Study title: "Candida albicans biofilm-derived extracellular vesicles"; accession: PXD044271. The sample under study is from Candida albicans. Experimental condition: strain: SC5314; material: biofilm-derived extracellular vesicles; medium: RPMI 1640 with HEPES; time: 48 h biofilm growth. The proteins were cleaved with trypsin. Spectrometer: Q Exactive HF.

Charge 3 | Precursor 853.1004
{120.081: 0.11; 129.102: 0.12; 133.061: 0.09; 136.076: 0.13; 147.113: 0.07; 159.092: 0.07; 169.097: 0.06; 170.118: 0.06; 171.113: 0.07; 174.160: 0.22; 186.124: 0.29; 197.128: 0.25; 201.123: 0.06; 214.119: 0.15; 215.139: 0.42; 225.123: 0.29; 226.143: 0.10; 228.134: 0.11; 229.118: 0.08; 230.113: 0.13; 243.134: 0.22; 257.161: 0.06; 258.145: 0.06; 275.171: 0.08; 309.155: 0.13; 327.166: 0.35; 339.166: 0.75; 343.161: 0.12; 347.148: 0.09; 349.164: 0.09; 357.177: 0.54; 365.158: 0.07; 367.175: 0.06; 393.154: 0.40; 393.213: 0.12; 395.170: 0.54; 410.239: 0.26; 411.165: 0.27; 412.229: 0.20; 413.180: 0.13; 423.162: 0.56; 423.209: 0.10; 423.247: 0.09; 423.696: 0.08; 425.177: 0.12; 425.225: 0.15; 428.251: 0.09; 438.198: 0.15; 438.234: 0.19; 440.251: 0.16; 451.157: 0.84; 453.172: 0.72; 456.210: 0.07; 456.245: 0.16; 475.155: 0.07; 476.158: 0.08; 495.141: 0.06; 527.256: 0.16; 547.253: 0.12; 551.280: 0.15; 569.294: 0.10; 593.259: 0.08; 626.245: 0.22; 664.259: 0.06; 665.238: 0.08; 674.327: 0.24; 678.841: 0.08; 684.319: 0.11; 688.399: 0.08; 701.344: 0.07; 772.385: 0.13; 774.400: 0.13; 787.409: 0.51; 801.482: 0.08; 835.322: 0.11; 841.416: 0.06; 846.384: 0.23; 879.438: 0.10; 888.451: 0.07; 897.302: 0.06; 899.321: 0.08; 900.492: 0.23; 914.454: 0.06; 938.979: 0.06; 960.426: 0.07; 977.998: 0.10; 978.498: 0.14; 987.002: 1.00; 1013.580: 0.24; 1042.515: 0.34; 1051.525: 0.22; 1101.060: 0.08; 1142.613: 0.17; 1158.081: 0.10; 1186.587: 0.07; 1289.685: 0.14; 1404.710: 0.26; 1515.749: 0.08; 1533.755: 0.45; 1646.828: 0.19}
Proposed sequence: ELNVEPTQIEDFELILFDHQK (confident, 99%)
Modified residues: none; Chemical formula: C116H177N27O38; Calculated monoisotopic mass: 2556.2748 Da; Mass error: +1.8 ppm; Intensity explained: 55%; Backbone bonds with an ion: 17 of 20; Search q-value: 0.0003; Protein match: aspartyl aminopeptidase (CAALFM_C110820CA, Q59WG6); Location: 242-262; Taxon: Candida albicans; Precursor neutral mass: 2556.279 Da
Fragment matches:
- y16++, 987.00
- b3-H2O+, 339.17
- b3+, 357.18
- y6+, 787.41
- y12+, 1533.76
- a2+, 215.14
- internal PTQ, 327.17
- y17-H2O++, 1042.52
- internal NV-CO, 186.12
- b2-H2O+, 225.12
- y11+, 1404.71
- y8+, 1013.58
- y5+, 674.33
- y7+, 900.49
- y17++, 1051.53
- b2+, 243.13
- y3+, 412.23
- b4-H2O+, 438.23
- y13+, 1646.83
- y9+, 1142.61
- internal PTQI, 440.25
- b4+, 456.25
- y4+, 527.26
- internal NV, 214.12
- y10+, 1289.69
- y16-NH3++, 978.50
- internal PTQ-H2O, 309.16
- y19+++, 772.39
- internal TQ, 230.11
- internal NVE, 343.16
- y1-H2O+, 129.10
- internal LN, 228.13
- Imm-F, 120.08
- internal PTQIED, 684.32
- internal PTQIE, 569.29
- y14-NH3++, 879.44
- y16-H2O++, 978.00
- y19++, 1158.08
- a4+, 428.25
- y18++, 1101.06
- internal VE, 229.12
- y12-H2O+, 1515.75
- y2+, 275.17
- y1+, 147.11
- internal EPTQ, 456.21
- y2-NH3+, 258.15
- internal VE-CO, 201.12
- y2-H2O+, 257.16